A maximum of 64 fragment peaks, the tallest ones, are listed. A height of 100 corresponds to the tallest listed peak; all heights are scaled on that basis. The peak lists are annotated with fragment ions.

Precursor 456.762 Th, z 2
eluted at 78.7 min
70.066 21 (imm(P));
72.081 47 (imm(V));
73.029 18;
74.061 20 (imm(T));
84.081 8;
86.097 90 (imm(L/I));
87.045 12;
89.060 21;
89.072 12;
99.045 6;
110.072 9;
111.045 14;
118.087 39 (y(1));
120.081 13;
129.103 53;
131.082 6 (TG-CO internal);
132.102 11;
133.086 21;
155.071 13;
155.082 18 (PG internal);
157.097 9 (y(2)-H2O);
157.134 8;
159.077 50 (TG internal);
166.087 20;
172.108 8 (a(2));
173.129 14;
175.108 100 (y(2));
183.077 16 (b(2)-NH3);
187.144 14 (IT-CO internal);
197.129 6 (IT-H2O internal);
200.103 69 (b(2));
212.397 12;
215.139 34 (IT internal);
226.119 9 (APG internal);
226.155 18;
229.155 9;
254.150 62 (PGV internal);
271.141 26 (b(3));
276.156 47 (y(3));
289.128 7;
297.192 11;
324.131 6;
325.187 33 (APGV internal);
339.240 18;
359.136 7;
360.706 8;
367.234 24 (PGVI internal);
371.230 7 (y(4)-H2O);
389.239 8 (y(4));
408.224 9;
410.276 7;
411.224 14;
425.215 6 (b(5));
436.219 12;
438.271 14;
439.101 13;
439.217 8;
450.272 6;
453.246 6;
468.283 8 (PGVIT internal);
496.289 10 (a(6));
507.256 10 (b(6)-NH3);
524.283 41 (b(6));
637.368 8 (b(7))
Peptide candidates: {"AQAPGVITGV": 0.99}
Mods: none; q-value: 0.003; Protein match: Poly(U)-binding-splicing factor PUF60 (PUF60, Q9UHX1); Organism: Homo sapiens; Precursor neutral mass: 911.509 Da

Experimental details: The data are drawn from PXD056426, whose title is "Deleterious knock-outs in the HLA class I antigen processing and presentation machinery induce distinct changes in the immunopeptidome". The sample derives from Homo sapiens. Experimental condition: strain: HAP1; material: cultured cells; extract: HLA class I immunopeptides (W6/32 immunoprecipitation). No protease was added before measurement. Run on Q Exactive HF, fragmented with HCD.